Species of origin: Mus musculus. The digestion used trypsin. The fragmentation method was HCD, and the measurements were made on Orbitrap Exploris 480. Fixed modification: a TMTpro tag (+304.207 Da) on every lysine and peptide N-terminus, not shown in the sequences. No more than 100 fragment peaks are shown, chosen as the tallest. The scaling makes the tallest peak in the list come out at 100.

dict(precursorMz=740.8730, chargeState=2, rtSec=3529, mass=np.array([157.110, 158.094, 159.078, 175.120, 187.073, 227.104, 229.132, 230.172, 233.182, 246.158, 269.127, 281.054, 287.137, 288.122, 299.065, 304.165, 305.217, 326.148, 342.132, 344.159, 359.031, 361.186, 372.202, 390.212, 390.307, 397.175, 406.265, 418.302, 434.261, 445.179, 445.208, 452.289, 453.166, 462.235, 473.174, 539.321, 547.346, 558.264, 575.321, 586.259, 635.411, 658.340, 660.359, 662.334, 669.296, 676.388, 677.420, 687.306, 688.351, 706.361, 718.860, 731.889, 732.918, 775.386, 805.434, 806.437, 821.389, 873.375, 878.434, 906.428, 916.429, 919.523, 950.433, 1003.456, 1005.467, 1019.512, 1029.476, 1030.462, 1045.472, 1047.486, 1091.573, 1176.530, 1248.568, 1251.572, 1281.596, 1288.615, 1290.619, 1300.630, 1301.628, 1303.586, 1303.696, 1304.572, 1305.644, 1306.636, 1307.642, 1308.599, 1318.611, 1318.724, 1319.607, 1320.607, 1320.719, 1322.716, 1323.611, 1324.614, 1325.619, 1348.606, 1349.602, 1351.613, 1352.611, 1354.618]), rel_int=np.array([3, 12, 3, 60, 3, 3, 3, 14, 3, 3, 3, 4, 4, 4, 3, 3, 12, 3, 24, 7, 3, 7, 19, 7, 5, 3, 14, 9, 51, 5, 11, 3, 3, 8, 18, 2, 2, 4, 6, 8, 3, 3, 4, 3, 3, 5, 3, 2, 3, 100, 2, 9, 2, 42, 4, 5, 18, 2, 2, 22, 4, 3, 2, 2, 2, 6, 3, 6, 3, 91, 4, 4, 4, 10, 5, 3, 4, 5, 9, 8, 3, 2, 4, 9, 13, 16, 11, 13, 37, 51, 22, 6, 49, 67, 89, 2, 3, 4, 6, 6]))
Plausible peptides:
#1 EPEDMITGER	99%
Modifications: only the fixed ones | Molecular formula: C55[13C]7H102N14[15N]2O23S | Theoretical neutral mass: 1479.7200 Da
Marked peaks: 157.11: y1-H2O; 158.09: y1-NH3; 159.08: int. TG; 175.12: y1; 187.07: int. GE; 227.10: int. PE; 287.14: y2-NH3; 288.12: int. TGE; 304.17: y2; 305.22: intact tag; 342.13: int. PED; 344.16: y3-NH3; 361.19: y3; 406.27: a1; 434.26: b1; 445.21: y4-NH3; 462.24: y4; 473.17: int. PEDM; 575.32: y5; 586.26: int. PEDMI; 660.36: b3; 687.31: int. PEDMIT; 688.35: y6-H2O; 706.36: y6; 775.39: b4; 821.39: y7; 878.43: a5; 906.43: b5; 950.43: y8; 1019.51: b6; 1029.48: y9-H2O; 1030.46: y9-NH3; 1047.49: y9; 1288.62: b9-H2O; 1306.64: b9; 1307.64: b9 isotope